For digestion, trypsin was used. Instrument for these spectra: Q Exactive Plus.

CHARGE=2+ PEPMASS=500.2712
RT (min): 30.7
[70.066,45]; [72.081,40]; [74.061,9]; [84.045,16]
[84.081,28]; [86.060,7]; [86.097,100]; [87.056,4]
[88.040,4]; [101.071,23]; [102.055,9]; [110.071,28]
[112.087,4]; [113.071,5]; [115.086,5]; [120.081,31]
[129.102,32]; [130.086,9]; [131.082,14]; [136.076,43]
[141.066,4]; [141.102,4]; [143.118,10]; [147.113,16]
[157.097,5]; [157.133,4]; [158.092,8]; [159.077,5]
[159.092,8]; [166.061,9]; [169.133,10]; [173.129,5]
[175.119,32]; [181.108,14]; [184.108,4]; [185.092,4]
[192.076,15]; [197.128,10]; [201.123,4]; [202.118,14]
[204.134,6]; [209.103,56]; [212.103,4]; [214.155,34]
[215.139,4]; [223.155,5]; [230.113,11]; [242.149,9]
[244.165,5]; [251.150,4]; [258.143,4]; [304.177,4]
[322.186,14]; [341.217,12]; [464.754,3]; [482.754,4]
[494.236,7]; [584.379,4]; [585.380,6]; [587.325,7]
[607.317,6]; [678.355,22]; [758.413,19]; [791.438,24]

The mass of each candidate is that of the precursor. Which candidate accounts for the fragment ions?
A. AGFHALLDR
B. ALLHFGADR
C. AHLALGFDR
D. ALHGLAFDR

Candidate C: AHLALGFDR.

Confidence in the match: confident, 99%
Fragment assignments: 175.12 (y1), 494.24 (y4), 607.32 (y5), 678.36 (y6), 791.44 (y7), 464.75 (y8++), 209.10 (b2), 322.19 (b3), 158.09 (y1-NH3), 304.18 (b3-H2O), 181.11 (a2), 242.15 (int ALG), 86.10 (Imm-L/I), 88.04 (Imm-D), 110.07 (Imm-H), 112.09 (Imm-R-NH3), 120.08 (Imm-F)